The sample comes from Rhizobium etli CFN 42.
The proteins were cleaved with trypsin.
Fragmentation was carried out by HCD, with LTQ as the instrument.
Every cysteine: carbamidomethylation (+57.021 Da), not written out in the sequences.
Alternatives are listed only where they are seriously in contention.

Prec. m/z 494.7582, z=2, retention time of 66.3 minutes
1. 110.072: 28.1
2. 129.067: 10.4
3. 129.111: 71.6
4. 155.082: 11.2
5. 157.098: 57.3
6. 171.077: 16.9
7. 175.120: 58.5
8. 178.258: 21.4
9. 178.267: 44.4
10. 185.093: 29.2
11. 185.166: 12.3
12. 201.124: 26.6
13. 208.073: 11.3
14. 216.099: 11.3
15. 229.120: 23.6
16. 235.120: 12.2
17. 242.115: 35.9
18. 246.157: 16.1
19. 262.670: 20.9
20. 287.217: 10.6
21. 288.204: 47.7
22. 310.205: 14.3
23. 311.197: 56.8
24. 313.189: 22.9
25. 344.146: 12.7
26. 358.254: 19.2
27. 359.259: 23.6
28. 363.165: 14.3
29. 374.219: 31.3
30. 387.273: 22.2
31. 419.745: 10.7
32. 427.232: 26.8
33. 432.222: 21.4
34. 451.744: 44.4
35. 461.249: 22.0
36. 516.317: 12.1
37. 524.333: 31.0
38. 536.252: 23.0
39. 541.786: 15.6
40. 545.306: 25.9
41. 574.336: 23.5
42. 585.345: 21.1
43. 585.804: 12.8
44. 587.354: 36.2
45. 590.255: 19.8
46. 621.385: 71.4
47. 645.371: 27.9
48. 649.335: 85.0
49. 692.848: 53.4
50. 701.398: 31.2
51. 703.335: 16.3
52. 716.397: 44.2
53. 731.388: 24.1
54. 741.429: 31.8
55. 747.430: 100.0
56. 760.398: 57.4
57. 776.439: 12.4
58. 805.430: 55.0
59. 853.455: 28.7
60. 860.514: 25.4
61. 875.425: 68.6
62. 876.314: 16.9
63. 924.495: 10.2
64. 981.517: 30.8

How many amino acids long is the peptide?
Residues: 9.

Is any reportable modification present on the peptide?
The answer is no.

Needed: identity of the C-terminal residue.
Arginine, symbol R.

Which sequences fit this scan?
IDDALNATR (very strong)

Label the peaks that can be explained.
ion	m/z
y1	175.120
a2	201.124
b2	229.120
b3	344.146
y4	461.249
y5	574.336
y6	645.371
y7	760.398
y8	875.425
Probably co-isolated: SPGVLDM[Oxidation]VR, charge 2, m/z 495.26; its peaks: b2 185.093, b3 242.115, y4 536.252, y5 649.335, y7 805.430